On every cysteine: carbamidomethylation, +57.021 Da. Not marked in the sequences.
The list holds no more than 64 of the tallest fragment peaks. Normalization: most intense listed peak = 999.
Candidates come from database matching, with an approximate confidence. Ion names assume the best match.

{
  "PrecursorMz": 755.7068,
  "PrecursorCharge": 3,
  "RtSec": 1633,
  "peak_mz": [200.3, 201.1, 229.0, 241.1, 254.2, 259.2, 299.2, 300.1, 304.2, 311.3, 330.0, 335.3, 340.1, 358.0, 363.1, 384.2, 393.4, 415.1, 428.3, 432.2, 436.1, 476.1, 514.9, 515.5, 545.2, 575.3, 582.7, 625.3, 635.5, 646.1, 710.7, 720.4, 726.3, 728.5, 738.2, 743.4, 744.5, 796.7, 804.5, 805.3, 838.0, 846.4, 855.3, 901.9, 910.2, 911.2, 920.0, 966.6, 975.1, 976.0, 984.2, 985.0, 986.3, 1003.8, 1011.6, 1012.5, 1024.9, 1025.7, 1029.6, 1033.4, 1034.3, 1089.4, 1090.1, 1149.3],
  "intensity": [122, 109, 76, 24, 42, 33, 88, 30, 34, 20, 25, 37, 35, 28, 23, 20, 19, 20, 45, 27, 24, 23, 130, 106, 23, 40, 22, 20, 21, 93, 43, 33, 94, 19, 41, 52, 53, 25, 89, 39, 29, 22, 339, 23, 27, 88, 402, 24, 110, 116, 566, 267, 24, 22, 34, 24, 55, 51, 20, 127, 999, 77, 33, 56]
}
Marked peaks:
* 304.2 = y2 +ER
* 432.2 = y3 +Q
* 545.2 = y4 +L
* 743.4 = y5 +K(but)
* 514.9 = y7(2+) +RE
* 646.1 = y9(2+) +FD
* 804.5 = y12(2+) +TSE
* 855.3 = y13(2+) +T
* 984.2 = y15(2+) +EE
* 1033.4 = y16(2+) +V
* 200.3 = b2 +AQ
* 299.2 = b3 +V
* 428.3 = b4 +E
* 846.4 = b8
* 1011.6 = y7-NH3
* 975.1 = y15-H2O(2+)
* 726.3 = y5-NH3 or y17-H2O(3+)
* 1012.5 = y7-NH3 M+1
Assignment: AQVEETTSEFDREK(but)LQER
Est. probability: 85%
Mods: butyrylation on K14
Theoretical neutral mass: 2264.0921 Da
Precursor error: +2.9 ppm
Matched intensity: 38%
Stretches of unproven order: A1-Q2, T7-S8, F10-D11, R12-E13, E17-R18

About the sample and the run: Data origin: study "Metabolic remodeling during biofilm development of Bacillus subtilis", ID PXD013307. The sample originates from Bacillus subtilis subsp. subtilis NCIB 3610 = ATCC 6051 = DSM 10. Sample conditions: strain: NCIB 3610; material: pellicle biofilm cells; time: 28 h. Proteins were cut into peptides with trypsin. Fragmentation: HCD. MS2 resolution: low (0.5 m/z tolerance).